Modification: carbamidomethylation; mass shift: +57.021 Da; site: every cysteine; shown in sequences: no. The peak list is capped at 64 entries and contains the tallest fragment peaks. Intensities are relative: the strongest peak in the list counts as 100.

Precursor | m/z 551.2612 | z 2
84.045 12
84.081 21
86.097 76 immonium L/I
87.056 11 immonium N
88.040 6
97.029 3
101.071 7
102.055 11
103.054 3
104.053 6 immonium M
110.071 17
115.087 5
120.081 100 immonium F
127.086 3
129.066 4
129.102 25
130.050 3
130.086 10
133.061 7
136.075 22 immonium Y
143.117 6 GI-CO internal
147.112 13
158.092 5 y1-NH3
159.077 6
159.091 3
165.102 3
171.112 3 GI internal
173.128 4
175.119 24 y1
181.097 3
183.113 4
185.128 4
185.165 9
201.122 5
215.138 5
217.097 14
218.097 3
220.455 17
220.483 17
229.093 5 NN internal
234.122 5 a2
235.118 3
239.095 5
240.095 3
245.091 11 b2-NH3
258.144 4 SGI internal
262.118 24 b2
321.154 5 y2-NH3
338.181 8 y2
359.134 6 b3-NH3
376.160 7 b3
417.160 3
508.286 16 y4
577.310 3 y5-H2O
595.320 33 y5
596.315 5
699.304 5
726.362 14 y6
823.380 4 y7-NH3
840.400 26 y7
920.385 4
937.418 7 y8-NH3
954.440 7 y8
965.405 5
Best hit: FNNMSGIYR (0.99)
Elemental formula: C48H72N14O14S
Theoretical neutral mass: 1100.5073 Da
Bond coverage: 7 of 8
Observed mass: 1100.508 Da
Order not shown by the fragments: G6-I7

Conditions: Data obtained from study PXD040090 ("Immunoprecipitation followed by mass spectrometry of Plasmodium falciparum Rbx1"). This sample is of Plasmodium falciparum 3D7 origin. Sample details: genotype: episomal PfRbx1-myc expression; treatment: Myc-Trap immunoprecipitation; extract: anti-Myc immunoprecipitate eluate. The enzyme used for digestion was trypsin. Mass spectrometer Q Exactive HF, fragmentation HCD.